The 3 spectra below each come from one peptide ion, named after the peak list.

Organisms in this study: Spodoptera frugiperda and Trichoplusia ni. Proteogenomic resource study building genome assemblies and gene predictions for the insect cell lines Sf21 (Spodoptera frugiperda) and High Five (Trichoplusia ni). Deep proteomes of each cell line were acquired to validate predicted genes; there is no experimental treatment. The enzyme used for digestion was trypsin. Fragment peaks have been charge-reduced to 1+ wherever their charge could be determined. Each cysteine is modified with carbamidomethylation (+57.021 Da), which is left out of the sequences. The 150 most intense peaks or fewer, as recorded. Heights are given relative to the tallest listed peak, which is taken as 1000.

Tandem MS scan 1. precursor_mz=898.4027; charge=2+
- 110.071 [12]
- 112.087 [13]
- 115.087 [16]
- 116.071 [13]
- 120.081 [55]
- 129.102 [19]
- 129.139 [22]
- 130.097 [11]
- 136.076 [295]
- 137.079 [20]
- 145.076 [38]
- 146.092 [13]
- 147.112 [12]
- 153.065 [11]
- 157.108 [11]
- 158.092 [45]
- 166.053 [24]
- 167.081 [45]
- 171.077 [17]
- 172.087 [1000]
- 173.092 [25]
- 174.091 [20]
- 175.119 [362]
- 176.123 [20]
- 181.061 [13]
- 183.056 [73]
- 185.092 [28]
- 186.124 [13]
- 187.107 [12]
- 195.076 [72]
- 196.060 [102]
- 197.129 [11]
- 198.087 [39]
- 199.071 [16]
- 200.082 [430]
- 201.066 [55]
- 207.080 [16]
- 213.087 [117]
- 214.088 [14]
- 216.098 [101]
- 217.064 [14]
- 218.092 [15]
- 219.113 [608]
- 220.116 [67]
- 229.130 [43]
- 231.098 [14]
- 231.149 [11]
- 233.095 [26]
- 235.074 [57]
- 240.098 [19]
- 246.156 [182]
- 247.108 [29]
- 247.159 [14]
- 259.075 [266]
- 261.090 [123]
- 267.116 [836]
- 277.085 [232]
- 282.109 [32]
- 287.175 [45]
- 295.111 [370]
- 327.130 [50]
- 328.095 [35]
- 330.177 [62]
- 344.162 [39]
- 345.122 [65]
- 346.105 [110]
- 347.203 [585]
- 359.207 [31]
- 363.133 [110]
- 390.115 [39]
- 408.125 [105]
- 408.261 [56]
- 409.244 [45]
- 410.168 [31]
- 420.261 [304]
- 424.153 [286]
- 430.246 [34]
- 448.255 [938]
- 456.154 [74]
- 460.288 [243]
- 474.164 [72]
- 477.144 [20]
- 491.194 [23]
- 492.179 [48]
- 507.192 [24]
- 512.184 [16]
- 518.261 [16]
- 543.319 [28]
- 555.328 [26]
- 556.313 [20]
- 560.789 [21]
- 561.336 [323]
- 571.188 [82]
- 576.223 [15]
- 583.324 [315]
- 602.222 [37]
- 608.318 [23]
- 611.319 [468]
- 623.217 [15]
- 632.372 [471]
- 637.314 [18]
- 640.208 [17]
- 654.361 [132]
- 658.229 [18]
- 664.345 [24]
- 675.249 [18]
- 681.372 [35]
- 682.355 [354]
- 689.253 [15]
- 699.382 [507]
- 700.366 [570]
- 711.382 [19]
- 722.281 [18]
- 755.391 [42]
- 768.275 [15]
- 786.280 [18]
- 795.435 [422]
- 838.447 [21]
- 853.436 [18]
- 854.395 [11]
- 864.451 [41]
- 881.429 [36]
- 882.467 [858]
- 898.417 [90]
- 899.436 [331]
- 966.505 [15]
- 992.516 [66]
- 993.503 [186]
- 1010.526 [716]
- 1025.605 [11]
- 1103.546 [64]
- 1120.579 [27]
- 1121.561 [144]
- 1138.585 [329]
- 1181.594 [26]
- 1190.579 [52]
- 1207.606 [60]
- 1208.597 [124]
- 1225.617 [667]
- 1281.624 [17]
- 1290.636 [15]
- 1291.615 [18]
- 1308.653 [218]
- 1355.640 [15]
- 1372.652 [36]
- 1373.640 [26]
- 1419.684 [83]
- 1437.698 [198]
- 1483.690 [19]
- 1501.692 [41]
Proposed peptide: YMEM(+15.99)SQQSYATITAR - 0.99
Explained intensity: 54%
Assignments:
y1 175.119
y2 246.156
y3 347.203
y4 460.288
y5 561.336
y6 632.372
y7 795.435
y8 882.467
y9 1010.526
y10 1138.585
y11 1225.617
y12 1372.652
y13 1501.692
b2 295.111
b3 424.153
b4 571.188
b6 786.280
y1-18 157.108
y1-17 158.092
y2-17 229.130
y3-17 330.177
y5-18 543.319
y8-18 864.451
y9-18 992.516
y9-17 993.503
y10-18 1120.579
y10-17 1121.561
y10-18^2 560.789
y11-18 1207.606
y11-17 1208.597
y12-64 1308.653
y13-64 1437.698
y13-18 1483.690
b4-64 507.192
b5-18 640.208
b6-64 722.281
b6-18 768.275
a2 267.116
int AT 173.092
int SQ-18 198.087
int M(+15.99)S-28 207.080
int SQ 216.098
int M(+15.99)S-18 217.064
int ME-28 233.095
int M(+15.99)S 235.074
int EM(+15.99)-18 259.075
int ME 261.090
int EM(+15.99) 277.085
int M(+15.99)SQ-18 345.122
int M(+15.99)SQ 363.133
int MEM(+15.99)-18 390.115
int MEM(+15.99) 408.125
int M(+15.99)SQQ 491.194
int EM(+15.99)SQ 492.179
Imm-R-17 112.087
Imm-Y 136.076
Imm-Y+i 137.079
y1+i 176.123
y2+i 247.159

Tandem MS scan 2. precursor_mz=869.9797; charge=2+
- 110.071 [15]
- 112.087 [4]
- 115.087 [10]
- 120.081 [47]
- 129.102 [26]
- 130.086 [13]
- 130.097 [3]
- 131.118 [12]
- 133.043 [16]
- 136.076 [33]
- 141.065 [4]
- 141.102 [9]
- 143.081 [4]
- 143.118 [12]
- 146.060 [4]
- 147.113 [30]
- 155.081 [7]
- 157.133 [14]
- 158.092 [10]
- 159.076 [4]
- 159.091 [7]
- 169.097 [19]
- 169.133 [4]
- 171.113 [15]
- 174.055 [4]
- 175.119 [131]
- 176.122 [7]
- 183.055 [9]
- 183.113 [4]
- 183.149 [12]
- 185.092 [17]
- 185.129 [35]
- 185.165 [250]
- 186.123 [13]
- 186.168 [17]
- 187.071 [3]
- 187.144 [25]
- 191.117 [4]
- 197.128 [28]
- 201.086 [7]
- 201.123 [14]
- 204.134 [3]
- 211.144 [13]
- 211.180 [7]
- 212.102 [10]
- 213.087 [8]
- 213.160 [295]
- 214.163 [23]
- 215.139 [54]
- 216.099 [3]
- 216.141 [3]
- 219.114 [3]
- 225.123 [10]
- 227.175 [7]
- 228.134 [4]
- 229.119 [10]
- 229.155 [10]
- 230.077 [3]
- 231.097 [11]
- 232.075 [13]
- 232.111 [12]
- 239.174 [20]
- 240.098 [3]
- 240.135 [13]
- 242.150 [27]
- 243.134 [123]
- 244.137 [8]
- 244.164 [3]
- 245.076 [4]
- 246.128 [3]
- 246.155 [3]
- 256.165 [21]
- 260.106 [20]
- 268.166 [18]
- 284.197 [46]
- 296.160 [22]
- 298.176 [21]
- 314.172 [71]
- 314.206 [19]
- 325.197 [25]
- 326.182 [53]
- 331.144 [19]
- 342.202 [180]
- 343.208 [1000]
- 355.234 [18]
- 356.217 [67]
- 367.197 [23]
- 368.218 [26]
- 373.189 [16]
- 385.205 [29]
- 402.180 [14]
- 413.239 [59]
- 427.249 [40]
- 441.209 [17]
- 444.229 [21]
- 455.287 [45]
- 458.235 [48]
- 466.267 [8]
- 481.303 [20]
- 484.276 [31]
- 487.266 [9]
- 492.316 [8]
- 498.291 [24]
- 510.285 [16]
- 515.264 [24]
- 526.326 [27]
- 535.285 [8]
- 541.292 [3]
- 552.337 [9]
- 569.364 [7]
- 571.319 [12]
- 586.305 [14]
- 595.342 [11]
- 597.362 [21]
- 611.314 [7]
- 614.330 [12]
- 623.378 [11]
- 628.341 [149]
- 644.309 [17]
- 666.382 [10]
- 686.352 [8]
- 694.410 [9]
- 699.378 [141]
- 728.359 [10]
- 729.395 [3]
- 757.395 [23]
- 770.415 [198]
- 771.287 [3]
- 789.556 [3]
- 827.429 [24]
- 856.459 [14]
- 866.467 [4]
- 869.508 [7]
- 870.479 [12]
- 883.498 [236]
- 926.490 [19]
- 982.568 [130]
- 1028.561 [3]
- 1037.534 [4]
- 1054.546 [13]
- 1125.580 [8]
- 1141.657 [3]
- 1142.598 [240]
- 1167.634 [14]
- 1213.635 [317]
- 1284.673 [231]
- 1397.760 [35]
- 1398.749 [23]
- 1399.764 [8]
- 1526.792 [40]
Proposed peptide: VLELAACVLAAGLDPAR - 0.99
Explained intensity: 82%
Assignments:
y1 175.119
y2 246.155
y3 343.208
y4 458.235
y5 571.319
y6 628.341
y7 699.378
y8 770.415
y9 883.498
y10 982.568
y11 1142.598
y12 1213.635
y13 1284.673
y14 1397.760
y15 1526.792
b2 213.160
b3 342.202
b4 455.287
b5 526.326
b6 597.362
b7 757.395
b8 856.459
y1-17 158.092
y3-18 325.197
y3-17 326.182
y4-17 441.209
y6-17 611.314
y9-17 866.467
y11-17 1125.580
a2 185.165
a3 314.206
a6 569.364
a7 729.395
int AA-28 115.087
int PA-28 141.102
int AA 143.081
int GL-28 143.118
int LA-28 157.133
int PA 169.097
int GL 171.113
int DP-28 185.092
int LA 185.129
int LD-28 201.123
int DP 213.087
int LE-28 215.139
int LE-18 225.123
int LD 229.119
int AC 232.075
int CV-28 232.111
int AGL 242.150
int LE 243.134
int LAA 256.165
int CV 260.106
int VLA 284.197
int ELA-18 296.160
int ELA 314.172
int ACV 331.144
int VLAA 355.234
int LEL 356.217
int CVL 373.189
int ELAA 385.205
int AACV 402.180
int ACVL 444.229
Imm-R-17 112.087
Imm-C(cam) 133.043
y1+i 176.122
a2+i 186.168
b2+i 214.163
int LE-28+i 216.141
int LE+i 244.137

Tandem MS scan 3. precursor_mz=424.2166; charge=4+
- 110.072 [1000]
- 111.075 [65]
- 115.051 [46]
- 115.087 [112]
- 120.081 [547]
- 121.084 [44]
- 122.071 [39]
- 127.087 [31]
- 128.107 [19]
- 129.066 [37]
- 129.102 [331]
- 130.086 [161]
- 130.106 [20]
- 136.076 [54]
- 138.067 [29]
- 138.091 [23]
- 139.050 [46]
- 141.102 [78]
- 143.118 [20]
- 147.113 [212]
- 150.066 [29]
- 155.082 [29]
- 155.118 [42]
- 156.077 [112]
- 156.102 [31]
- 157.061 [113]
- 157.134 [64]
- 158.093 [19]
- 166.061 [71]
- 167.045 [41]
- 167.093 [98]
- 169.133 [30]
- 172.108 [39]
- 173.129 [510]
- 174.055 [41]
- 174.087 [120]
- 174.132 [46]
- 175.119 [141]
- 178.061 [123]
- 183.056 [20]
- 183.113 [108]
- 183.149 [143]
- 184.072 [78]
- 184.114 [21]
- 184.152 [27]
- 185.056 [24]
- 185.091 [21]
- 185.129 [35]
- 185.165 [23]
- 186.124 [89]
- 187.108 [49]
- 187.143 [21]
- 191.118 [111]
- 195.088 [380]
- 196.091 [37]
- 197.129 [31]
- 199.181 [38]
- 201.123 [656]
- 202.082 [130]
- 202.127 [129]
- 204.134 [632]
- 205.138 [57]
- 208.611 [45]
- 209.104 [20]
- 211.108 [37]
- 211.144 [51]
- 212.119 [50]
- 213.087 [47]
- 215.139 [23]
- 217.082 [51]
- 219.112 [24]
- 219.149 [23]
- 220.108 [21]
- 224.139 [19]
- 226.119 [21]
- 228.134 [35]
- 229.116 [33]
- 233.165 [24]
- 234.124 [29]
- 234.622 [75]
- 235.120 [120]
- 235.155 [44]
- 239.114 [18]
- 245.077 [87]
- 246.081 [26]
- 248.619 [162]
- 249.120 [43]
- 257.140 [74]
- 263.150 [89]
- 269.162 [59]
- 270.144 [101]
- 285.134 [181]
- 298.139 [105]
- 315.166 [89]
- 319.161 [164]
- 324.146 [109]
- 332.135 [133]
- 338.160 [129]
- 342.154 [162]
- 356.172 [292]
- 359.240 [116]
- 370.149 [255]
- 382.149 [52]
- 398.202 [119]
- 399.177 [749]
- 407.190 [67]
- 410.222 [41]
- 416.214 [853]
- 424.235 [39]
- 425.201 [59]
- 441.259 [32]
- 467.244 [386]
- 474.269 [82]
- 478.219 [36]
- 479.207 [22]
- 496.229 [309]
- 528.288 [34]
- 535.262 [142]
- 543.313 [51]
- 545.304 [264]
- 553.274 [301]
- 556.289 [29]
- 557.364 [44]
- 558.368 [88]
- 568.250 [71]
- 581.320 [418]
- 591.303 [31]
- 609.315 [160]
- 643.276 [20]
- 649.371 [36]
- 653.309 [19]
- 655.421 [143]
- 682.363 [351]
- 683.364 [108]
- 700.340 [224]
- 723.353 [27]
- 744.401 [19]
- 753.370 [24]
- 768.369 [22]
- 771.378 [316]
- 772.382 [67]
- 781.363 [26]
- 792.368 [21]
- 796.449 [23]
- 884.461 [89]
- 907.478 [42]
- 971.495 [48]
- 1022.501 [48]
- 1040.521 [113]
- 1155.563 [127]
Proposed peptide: GHFGPINSLAFHPDGK - 0.99
Explained intensity: 67%
Assignments:
y1 147.113
y2 204.134
y3 319.161
y4 416.214
y4^2 208.611
y5 553.274
y6 700.340
y7 771.378
y8 884.461
y9 971.495
b2 195.088
b3 342.154
b4 399.177
b5 496.229
b5^2 248.619
b6 609.315
b7 723.353
y1-18 129.102
y1-17 130.086
y2-18 186.124
y2-17 187.108
y4-18 398.202
y5-18 535.262
y7-18 753.370
b3-18 324.146
b5-18 478.219
b6-18 591.303
a2 167.093
a6 581.320
int GP-28 127.087
int GP 155.082
int LA-28 157.134
int SL-28 173.129
int NS-28 174.087
int SL-18 183.113
int PI-28 183.149
int NS-18 184.072
int PD-28 185.091
int LA 185.129
int AF-28 191.118
int SL 201.123
int NS 202.082
int PI 211.144
int PD 213.087
int AF 219.112
int IN 228.134
int HP 235.120
int HF-28 257.140
int HF 285.134
int INS 315.166
int AFH 356.172
Imm-H 110.072
Imm-F 120.081
Imm-H+i 111.075
Imm-F+i 121.084
y1-18+i 130.106
int SL-28+i 174.132
int SL-18+i 184.114
int PI-28+i 184.152
b2+i 196.091
int SL+i 202.127
y2+i 205.138
b5^2+i 249.120
y7+i 772.382